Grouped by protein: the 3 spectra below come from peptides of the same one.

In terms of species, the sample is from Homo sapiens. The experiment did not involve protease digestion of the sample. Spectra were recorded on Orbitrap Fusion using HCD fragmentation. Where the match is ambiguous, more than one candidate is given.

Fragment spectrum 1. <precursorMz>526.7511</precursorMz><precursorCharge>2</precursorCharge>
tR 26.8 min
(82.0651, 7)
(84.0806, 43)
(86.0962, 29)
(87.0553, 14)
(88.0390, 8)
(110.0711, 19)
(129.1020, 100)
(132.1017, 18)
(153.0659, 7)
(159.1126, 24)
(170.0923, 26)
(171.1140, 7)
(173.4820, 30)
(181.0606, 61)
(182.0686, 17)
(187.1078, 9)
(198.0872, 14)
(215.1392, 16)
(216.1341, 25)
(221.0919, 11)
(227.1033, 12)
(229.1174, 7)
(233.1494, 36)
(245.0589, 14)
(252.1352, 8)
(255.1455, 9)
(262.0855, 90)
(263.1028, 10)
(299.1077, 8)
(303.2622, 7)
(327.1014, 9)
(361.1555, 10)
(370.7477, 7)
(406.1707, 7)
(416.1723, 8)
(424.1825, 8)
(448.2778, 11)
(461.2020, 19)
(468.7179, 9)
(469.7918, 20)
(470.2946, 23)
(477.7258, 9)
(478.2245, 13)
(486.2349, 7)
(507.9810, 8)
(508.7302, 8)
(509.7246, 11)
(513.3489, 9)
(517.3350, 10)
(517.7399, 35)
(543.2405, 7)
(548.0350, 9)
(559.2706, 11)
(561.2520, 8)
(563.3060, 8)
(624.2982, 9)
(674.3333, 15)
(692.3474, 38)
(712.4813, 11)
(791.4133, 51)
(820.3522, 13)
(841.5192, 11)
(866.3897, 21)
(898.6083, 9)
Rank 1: NM[Oxidation]VEDSKTL (prob. 99%)
Ions assigned: 132.1017 is y1+, 233.1494 is y2+, 448.2778 is y4+, 563.3060 is y5+, 692.3474 is y6+, 791.4133 is y7+, 262.0855 is b2+, 361.1555 is b3+, 820.3522 is b7+, 461.2020 is b8++, 215.1392 is y2-H2O+, 674.3333 is y6-H2O+, 198.0872 is b2-CH4SO+, 245.0589 is b2-NH3+, 87.0553 is a1+, 517.7399 is prec-H2O++, 84.0806 is immonium K-NH3, 86.0962 is immonium L/I, 88.0390 is immonium D

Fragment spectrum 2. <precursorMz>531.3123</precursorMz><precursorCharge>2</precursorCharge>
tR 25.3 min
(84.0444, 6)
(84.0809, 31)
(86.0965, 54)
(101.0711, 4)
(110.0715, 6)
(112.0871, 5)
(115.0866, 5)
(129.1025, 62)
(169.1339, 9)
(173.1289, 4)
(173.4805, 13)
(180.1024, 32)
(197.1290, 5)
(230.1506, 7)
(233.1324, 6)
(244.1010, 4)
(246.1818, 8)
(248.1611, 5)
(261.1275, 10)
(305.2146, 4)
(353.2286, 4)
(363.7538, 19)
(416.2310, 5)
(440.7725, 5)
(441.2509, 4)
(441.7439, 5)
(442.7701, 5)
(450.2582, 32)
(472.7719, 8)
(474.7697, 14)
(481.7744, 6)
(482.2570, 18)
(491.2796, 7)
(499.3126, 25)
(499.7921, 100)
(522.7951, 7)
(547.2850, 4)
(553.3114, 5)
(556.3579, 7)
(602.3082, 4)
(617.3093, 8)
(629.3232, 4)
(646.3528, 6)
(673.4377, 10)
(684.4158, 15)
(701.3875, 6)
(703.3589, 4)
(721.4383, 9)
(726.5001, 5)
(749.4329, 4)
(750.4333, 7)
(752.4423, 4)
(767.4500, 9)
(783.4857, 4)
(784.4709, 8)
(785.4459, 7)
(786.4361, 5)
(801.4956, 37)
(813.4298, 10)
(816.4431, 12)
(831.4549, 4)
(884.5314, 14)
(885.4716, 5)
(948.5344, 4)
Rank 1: IM[Oxidation]QGRITKV (prob. 99%)
Ions assigned: 246.1818 is y2+, 673.4377 is y6+, 801.4956 is y7+, 948.5344 is y8+, 474.7697 is y8++, 261.1275 is b2+, 602.3082 is b5+, 816.4431 is b7+, 472.7719 is b8++, 783.4857 is y7-H2O+, 784.4709 is y7-NH3+, 884.5314 is y8-CH4SO+, 442.7701 is y8-CH4SO++, 197.1290 is b2-CH4SO+, 752.4423 is b7-CH4SO+, 233.1324 is a2+, 499.3126 is prec-CH4SO++, 522.7951 is prec-NH3++, 84.0444 is immonium Q-NH3, 84.0809 is immonium K-NH3, 86.0965 is immonium L/I, 101.0711 is immonium Q, 112.0871 is immonium R-NH3

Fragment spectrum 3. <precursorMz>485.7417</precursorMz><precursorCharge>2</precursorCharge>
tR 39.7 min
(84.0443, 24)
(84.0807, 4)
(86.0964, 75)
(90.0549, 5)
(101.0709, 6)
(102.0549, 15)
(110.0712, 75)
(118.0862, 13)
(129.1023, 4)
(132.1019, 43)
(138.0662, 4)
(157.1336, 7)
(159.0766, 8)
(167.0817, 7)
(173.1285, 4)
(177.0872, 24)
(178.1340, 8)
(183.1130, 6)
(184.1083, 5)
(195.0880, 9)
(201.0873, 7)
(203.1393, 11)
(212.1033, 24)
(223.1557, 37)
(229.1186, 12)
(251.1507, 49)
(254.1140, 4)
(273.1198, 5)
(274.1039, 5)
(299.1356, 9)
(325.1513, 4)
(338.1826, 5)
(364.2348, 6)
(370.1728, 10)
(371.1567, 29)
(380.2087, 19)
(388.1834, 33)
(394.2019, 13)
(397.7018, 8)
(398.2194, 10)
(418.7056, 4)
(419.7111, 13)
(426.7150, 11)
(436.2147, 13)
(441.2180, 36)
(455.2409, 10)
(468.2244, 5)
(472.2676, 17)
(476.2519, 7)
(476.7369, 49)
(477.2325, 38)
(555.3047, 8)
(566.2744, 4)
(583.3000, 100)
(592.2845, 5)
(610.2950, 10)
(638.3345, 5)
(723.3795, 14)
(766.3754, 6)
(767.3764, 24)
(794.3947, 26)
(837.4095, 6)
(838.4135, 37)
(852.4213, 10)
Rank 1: HLFGQPNSA (prob. 99%)
Ions assigned: 90.0549 is y1+, 177.0872 is y2+, 388.1834 is y4+, 251.1507 is b2+, 398.2194 is b3+, 455.2409 is b4+, 583.3000 is b5+, 794.3947 is b7+, 397.7018 is b7++, 441.2180 is b8++, 159.0766 is y2-H2O+, 273.1198 is y3-H2O+, 274.1039 is y3-NH3+, 370.1728 is y4-H2O+, 371.1567 is y4-NH3+, 380.2087 is b3-H2O+, 566.2744 is b5-NH3+, 223.1557 is a2+, 555.3047 is a5+, 476.7369 is prec-H2O++, 477.2325 is prec-NH3++, 184.1083 is internal PN-CO, 212.1033 is internal PN, 299.1356 is internal PNS, 84.0443 is immonium Q-NH3, 86.0964 is immonium L/I, 101.0709 is immonium Q, 110.0712 is immonium H

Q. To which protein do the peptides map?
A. Structural maintenance of chromosomes protein 2 (SMC2, O95347).

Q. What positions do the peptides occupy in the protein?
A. IMQGRITKV (145-153), NMVEDSKTL (337-345), HLFGQPNSA (946-954).

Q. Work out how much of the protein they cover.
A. The protein has 1197 residues and they cover 27 of them (2%).